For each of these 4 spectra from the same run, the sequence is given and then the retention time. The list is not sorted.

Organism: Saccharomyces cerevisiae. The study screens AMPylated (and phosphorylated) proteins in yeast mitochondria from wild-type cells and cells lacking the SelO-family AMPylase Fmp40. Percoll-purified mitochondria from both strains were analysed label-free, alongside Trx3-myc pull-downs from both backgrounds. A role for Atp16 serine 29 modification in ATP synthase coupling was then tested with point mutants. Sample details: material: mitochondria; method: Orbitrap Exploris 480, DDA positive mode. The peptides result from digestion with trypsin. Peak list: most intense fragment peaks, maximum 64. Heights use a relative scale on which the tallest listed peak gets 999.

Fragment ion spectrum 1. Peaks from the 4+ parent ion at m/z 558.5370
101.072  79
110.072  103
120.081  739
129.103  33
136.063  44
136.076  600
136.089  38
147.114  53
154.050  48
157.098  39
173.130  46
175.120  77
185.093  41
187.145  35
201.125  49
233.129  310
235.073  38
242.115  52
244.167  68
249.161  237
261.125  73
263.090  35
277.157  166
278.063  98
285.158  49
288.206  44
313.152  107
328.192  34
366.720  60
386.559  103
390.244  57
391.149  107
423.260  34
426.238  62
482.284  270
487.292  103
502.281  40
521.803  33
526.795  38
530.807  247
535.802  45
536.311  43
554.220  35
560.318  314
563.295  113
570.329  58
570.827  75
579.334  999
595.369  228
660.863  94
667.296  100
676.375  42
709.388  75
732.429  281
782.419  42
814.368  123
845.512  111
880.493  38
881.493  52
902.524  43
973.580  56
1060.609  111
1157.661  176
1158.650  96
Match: YILC[+45.9877]QFPYPSGALHIGHLR
Confidence: almost certain, 99%
Assigned peaks: 101.072 is immonium Q; 110.072 is immonium H; 120.081 is immonium F; 136.076 is immonium Y; 136.089 is y2-17(2+); 157.098 is int PS-28; 175.120 is y1; 185.093 is int PS; 233.129 is y4-17(2+); 242.115 is int PSG; 249.161 is a2; 261.125 is int PY; 263.090 is int LC[+45.9877]; 277.157 is b2; 278.063 is int C[+45.9877]Q; 288.206 is y2; 313.152 is int PSGA; 366.720 is y6(2+); 386.559 is y11(3+); 390.244 is b3; 391.149 is int LC[+45.9877]Q; 423.260 is y7(2+); 426.238 is int PSGAL; 482.284 is y4; 487.292 is y9(2+); 521.803 is y10-18(2+); 530.807 is y10(2+); 563.295 is int PSGALH; 570.329 is y11-18(2+); 570.827 is y11-17(2+); 579.334 is y11(2+); 595.369 is y5; 660.863 is y12(2+); 667.296 is b5; 709.388 is y13(2+); 732.429 is y6; 814.368 is b6; 845.512 is y7; 973.580 is y9; 1060.609 is y10; 1157.661 is y11
tR = 71.9 min

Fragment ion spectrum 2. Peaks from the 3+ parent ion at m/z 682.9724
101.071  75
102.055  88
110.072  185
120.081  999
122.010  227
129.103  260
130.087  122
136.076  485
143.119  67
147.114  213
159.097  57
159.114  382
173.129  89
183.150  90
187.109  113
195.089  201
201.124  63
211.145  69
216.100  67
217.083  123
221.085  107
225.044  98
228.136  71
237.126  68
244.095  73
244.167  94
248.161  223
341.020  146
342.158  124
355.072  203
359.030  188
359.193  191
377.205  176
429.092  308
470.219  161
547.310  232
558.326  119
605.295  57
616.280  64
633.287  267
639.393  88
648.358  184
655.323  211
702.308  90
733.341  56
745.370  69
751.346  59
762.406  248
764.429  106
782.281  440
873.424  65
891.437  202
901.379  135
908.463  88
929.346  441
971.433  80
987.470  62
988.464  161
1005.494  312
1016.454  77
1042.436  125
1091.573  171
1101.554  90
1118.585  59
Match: GHFQYC[+45.9877]FLNENTGIETK
Confidence: almost certain, 99%
Assigned peaks: 101.071 is immonium Q; 102.055 is immonium E; 110.072 is immonium H; 120.081 is immonium F; 129.103 is y1-18; 130.087 is y1-17; 136.076 is immonium Y; 147.114 is y1; 195.089 is b2; 216.100 is int NT; 228.136 is int LN; 244.095 is int NE; 248.161 is y2; 342.158 is b3; 359.193 is y3-18; 377.205 is y3; 470.219 is b4; 547.310 is y5; 633.287 is b5; 648.358 is y6; 745.370 is y7-17; 762.406 is y7; 782.281 is b6; 873.424 is y8-18; 891.437 is y8; 929.346 is b7; 987.470 is y9-18; 988.464 is y9-17; 1005.494 is y9; 1042.436 is b8; 1101.554 is y10-17; 1118.585 is y10
tR = 57.0 min

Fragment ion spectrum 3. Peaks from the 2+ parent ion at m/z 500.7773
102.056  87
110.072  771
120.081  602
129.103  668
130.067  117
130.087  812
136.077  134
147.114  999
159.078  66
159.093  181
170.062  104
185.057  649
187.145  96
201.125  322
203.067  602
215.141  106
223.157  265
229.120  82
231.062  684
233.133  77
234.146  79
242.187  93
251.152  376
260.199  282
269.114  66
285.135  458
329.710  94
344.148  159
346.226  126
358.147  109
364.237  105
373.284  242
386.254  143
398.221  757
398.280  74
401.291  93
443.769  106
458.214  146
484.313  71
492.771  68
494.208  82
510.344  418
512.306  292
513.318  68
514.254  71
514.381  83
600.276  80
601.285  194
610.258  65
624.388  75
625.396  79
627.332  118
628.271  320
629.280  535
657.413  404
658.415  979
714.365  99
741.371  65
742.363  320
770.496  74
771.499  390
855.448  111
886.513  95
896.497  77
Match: DDLFHILK
Confidence: almost certain, 99%
Assigned peaks: 110.072 is immonium H; 120.081 is immonium F; 129.103 is y1-18; 130.087 is y1-17; 147.114 is y1; 201.125 is int DL-28; 203.067 is a2; 223.157 is int HI-28; 229.120 is int DL; 231.062 is b2; 242.187 is y2-18; 251.152 is int HI; 260.199 is y2; 285.135 is int FH; 344.148 is b3; 364.237 is int HIL; 373.284 is y3; 398.221 is int LFH; 510.344 is y4; 610.258 is b5-18; 628.271 is b5; 657.413 is y5; 741.371 is b6; 770.496 is y6
tR = 56.5 min

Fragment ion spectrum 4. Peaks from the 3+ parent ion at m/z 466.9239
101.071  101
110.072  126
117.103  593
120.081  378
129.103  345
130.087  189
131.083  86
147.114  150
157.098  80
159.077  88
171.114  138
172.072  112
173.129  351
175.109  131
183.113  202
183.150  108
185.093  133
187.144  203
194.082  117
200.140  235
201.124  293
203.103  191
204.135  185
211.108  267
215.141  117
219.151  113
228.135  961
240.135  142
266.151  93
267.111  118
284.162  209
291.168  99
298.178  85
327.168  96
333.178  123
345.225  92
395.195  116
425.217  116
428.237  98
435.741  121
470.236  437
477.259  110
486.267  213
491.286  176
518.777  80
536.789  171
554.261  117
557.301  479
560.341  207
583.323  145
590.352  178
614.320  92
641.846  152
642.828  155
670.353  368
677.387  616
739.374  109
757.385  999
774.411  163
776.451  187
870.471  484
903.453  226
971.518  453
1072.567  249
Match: VQVTTLSSIHEGK
Confidence: almost certain, 99%
Assigned peaks: 101.071 is immonium Q; 110.072 is immonium H; 129.103 is y1-18; 130.087 is y1-17; 147.114 is y1; 173.129 is int VT-28; 175.109 is int TT-28; 183.113 is int VT-18; 185.093 is int TT-18; 187.144 is int TL-28; 200.140 is a2; 201.124 is int VT; 203.103 is int TT; 204.135 is y2; 211.108 is b2-17; 215.141 is int TL; 228.135 is b2; 267.111 is int HE; 327.168 is y6-17(2+); 333.178 is y3; 425.217 is int SSIH; 435.741 is y8(2+); 470.236 is y4; 477.259 is y9-18(2+); 486.267 is y9(2+); 536.789 is y10(2+); 583.323 is y5; 670.353 is y6; 739.374 is y7-18; 757.385 is y7; 870.471 is y8; 971.518 is y9; 1072.567 is y10
tR = 25.1 min